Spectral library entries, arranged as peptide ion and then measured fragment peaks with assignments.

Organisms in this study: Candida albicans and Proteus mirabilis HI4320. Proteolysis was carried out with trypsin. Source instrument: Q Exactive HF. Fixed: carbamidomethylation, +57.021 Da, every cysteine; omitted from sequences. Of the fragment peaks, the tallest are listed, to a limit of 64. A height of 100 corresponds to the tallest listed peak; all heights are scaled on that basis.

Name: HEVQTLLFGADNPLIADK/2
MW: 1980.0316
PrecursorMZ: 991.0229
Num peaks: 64
120.0812 15 imm(F)
129.1027 13 y_1-H2O
130.0500 12
130.0867 9 y_1-NH3
136.0757 10
147.0766 27
147.1129 20 y_1
155.0814 10
167.0812 8
170.0447 11
175.1191 15
176.0825 10
183.1494 15 PL-CO internal
187.0712 13 AD internal
194.0918 11
197.1275 8 TL-H2O internal
204.0981 41
211.1439 19 PL internal
215.1396 11 TL internal
221.1030 13
226.1192 12
227.1751 9 LL internal
228.1341 8 VQ internal
230.1131 10 QT internal
239.1136 44 a_2
249.0977 22 b_2-H2O
262.1400 20 y_2
267.1088 100 b_2
301.1147 8 ADN internal
301.1509 77
324.2286 9 PLI internal
325.1865 13 NPL internal
333.1765 32 y_3
348.1660 54 b_3-H2O
358.1358 8 GADN internal
366.1771 32 b_3
411.1986 14
416.2232 8
440.2129 12 DNPL internal
446.2570 24 y_4
494.2322 21 b_4
553.2981 8
577.2717 15 b_5-H2O
595.2813 9 b_5
627.3401 11
656.3961 30 y_6
664.3345 10
690.3613 19 b_6-H2O
708.3667 20 b_6
770.4330 14 y_7
821.4556 31 b_7
968.5172 10 b_8
1013.5173 9 y_10
1025.5276 9 b_9
1160.5850 10 y_11
1211.6096 9 b_11
1256.6405 19 y_12-NH3
1325.6450 14 b_12
1355.7135 12
1426.7864 11
1525.8413 15
1653.8977 12
1654.9016 14
1681.8932 19
Estimated probability: 99%

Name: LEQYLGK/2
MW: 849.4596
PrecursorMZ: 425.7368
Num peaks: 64
120.0809 74
129.0657 26
129.1022 90 y_1-H2O
130.0862 41 y_1-NH3
136.0755 77 imm(Y)
141.1027 7
147.1128 44 y_1
158.0921 16
169.0971 6
169.1332 10
175.1186 53
183.1126 8
185.1646 18
186.1240 22 y_2-H2O
187.1073 8 y_2-NH3
191.1177 7
196.1441 28
197.1281 50
204.1340 100 y_2
207.1130 6
209.0917 5
213.1596 8
214.1551 13
215.1386 47 a_2
218.7167 6
221.1041 9
224.1385 10
225.1236 7 b_2-H2O
226.1186 11
240.0975 16
242.1493 6
243.1343 7 b_2
246.1233 12
247.1081 10
249.0969 8
249.1592 18
258.1081 17
264.1344 18
267.1136 13
274.1189 12
292.1285 11
317.2184 42 y_3
333.1864 5
352.1983 25
353.1825 10 b_3-H2O
375.1640 6
388.1877 6
403.1589 11 EQY-H2O internal
405.2136 10 QYL internal
413.2247 11
421.1705 10 EQY internal
432.2566 5
436.2276 6
475.2356 5
480.2812 20 y_4
512.2939 8
515.2601 8
573.3013 8
583.2947 8
590.3299 10
591.3146 22 y_5-NH3
608.3365 7 y_5
719.3664 5 y_6-H2O
737.3792 9 y_6
Estimated probability: 99%

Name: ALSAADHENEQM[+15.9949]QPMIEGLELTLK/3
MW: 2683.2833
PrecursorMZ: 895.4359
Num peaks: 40
120.0807 45
125.9069 17
129.1023 79 y_1-H2O
130.0860 31 y_1-NH3
136.0756 53
147.1129 41 y_1
153.1018 33
157.1333 100 a_2
175.1194 21
185.1281 40 b_2
187.1443 30 LT-CO internal
190.2498 19
197.1286 24 LT-H2O internal
201.1056 47 PM-CO internal
210.9751 19
211.1462 18
212.1025 35
215.1388 21 LT internal
217.3182 30
229.0988 47 PM internal
243.1332 21 IE internal
254.1502 21 b_3-H2O
258.0242 20
260.1979 29 y_2
272.1603 22 b_3
300.1568 27 IEG internal
302.7965 25
325.1841 21 b_4-H2O
345.6179 21
361.2451 28 y_3
666.3120 27 b_7
773.4747 30 y_7
883.4277 20
901.4127 21
902.5165 24 y_8
909.3990 31 b_9
1015.5936 27 y_9
1149.5145 25
1166.5065 37 b_11
1243.6956 40 y_11
Estimated probability: 98%